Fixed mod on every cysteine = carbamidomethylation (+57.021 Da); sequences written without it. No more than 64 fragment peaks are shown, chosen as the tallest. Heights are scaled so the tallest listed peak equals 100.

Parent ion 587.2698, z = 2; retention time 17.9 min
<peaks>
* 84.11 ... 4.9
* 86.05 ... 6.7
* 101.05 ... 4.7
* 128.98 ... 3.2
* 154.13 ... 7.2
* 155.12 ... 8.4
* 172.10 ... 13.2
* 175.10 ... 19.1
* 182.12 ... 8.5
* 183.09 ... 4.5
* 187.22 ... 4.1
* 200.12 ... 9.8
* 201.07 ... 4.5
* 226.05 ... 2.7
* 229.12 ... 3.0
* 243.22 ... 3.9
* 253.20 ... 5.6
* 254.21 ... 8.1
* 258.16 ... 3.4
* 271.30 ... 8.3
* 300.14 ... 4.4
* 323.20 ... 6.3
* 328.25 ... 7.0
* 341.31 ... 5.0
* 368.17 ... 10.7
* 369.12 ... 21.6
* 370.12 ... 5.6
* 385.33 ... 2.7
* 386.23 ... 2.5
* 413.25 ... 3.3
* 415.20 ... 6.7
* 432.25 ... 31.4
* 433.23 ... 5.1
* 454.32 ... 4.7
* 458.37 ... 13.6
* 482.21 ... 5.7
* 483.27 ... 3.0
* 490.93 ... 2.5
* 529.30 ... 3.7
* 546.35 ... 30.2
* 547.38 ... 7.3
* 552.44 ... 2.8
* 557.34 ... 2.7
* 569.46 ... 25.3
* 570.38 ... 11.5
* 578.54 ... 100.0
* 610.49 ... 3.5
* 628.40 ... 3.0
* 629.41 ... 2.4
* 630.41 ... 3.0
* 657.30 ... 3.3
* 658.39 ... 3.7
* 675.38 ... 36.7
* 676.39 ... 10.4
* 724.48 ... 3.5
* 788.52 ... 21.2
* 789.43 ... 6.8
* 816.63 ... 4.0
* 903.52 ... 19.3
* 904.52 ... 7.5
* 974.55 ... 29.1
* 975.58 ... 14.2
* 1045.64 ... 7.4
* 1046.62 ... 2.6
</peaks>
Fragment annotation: y1 +R = 175.10, y3 +PC = 432.25, y4 +N = 546.35, y5 +E = 675.38, y6 +L = 788.52, y7 +D = 903.52, y8 +A = 974.55, y9 +A = 1045.64, b2 +QA = 200.12, b3 +A = 271.30, b6 +DLE = 628.40, y3-NH3 = 415.20, y4-NH3 = 529.30, y5-H2O = 657.30, y5-NH3 = 658.39, b2-H2O = 182.12, b3-H2O = 253.20, b3-NH3 = 254.21, b4-H2O = 368.17, b4-NH3 = 369.12, b6-H2O = 610.49, b7-H2O = 724.48, a2 = 172.10, a3 = 243.22, parent-H2O++ = 578.54, b4-NH3 13C = 370.12, y3 13C = 433.23, y4 13C = 547.38, y5 13C = 676.39, y6 13C = 789.43, y7 13C = 904.52, y8 13C = 975.58, y9 13C = 1046.62
Candidate: QAADLENPCR (0.99)
Modifications: only the fixed ones
Elemental formula: C46H76N16O18S
Theoretical neutral mass: 1172.5244 Da
Error: +0.5 ppm
Share of listed intensity explained: 74%
Cleavages seen: 8 of 9
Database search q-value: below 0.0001
Protein match: Myosin heavy chain, putative (TGME49_258060, A0A125YSN0)
Protein positions: 121-130
Residues whose order the peaks leave open: P8-C9

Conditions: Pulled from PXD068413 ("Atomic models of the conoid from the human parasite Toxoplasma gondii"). The biological source of the sample is Toxoplasma gondii. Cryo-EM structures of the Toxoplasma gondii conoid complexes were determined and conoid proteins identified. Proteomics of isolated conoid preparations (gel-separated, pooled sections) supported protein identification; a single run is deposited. The peptides come from proteins digested with trypsin. Tandem mass spectra were obtained on Orbitrap Eclipse. Fragments were measured at unit resolution, so match them within 0.5 m/z.